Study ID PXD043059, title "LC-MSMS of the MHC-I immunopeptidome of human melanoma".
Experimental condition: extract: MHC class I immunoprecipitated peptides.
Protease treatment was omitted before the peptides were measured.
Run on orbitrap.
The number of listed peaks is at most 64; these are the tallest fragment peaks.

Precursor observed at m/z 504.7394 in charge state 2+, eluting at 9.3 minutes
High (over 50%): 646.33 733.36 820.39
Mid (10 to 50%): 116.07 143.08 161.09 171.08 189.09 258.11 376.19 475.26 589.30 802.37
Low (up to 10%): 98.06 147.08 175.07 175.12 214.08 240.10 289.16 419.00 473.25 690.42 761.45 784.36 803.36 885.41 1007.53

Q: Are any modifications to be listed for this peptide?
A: Modifications to report: none.

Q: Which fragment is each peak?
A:
175.12: y(1) +R
289.16: y(2) +N
376.19: y(3) +S
475.26: y(4) +V
589.30: y(5) +N
646.33: y(6) +G
733.36: y(7) +S
820.39: y(8) +S
189.09: b(2) +ST
802.37: y(8)-H2O
803.36: y(8)-NH3
171.08: b(2)-H2O
258.11: b(3)-H2O
161.09: a(2)
147.08: internal-SS-CO
175.07: internal-SS

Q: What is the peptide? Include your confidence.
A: STSSGNVSNR
Match probability: 0.99